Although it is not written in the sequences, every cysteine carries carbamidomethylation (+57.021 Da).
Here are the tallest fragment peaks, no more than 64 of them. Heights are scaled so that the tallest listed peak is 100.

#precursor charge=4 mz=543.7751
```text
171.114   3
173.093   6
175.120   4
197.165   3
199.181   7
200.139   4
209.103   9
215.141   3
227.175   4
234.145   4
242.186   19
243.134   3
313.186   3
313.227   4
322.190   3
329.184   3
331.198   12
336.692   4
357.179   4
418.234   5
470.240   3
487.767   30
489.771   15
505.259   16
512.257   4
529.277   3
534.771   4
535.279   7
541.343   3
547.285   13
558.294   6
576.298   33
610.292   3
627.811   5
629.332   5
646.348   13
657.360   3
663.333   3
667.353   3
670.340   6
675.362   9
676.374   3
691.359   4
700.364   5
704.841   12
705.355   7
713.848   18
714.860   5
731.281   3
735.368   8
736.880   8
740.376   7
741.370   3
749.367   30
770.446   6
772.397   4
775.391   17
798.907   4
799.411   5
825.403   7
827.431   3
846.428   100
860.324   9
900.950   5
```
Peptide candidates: {"TAAKGEAAAERPGESAVASSPSK": "high"}
PTMs: none
Elemental formula: C89H150N28O35
Mass error: -4.8 ppm
Cleavages seen: 13 of 22
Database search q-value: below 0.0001
Species: Cricetulus griseus
Observed mass: 2171.071 Da
Interpreted peaks: 234.145 is y2; 331.198 is y3; 418.234 is y4; 505.259 is y5; 576.298 is y6; 675.362 is y7; 736.880 is y15²⁺; 772.397 is y16²⁺; 900.950 is y19²⁺; 173.093 is b2; 558.294 is b6; 629.332 is b7; 700.364 is b8; 670.340 is b14²⁺; 713.848 is b15²⁺; 749.367 is b16²⁺; 798.907 is b17²⁺; 313.186 is y3-H2O; 657.360 is y7-H2O; 329.184 is y7-H2O²⁺; 704.841 is b15-H2O²⁺; 740.376 is b16-H2O²⁺; 825.403 is b18-H2O²⁺; 799.411 is b17²⁺ M+1

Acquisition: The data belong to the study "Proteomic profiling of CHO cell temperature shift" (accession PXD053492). Taxon: Cricetulus griseus. Conditions of this sample: strain: CHO-K1 (monoclonal antibody producing); material: cells; medium: SFM-II; treatment: temperature shift to 31 °C. Digestion enzyme: trypsin. Instrument: Orbitrap Eclipse; fragmentation: HCD.